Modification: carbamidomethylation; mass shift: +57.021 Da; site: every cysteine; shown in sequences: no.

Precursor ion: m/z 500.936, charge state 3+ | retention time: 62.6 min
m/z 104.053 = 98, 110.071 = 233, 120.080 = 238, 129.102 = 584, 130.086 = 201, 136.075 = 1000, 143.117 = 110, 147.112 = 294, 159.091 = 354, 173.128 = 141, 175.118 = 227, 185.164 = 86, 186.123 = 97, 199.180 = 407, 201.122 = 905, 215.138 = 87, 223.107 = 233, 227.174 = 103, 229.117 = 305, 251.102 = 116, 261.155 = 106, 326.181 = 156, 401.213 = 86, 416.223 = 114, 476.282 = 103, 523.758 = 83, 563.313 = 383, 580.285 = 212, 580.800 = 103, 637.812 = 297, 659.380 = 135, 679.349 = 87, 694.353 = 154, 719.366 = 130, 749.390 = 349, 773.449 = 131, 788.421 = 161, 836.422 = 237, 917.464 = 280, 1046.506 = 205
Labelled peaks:
* 147.112 = y1 +K
* 659.380 = y5
* 788.421 = y6 +E
* 917.464 = y7 +E
* 1046.506 = y8 +E
* 523.758 = y8^2
* 637.812 = y10^2 +DL
* 694.353 = y11^2 +L
* 227.174 = b2 +IL
* 129.102 = y1-18
* 130.086 = y1-17
* 199.180 = a2
Possible peptides:
1) ILDLEEENERLK | 99%
Calculated mass: 1499.7831 Da
Intensity explained: 31%
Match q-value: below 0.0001

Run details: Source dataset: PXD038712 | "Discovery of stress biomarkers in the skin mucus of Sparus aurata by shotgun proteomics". Sample from Sparus aurata. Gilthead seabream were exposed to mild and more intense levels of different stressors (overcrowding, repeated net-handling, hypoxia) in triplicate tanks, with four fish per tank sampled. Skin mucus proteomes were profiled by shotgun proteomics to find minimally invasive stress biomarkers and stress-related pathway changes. Sample details: material: skin mucus; treatment: hypoxia. Digested with trypsin. The peptides were measured on Q Exactive.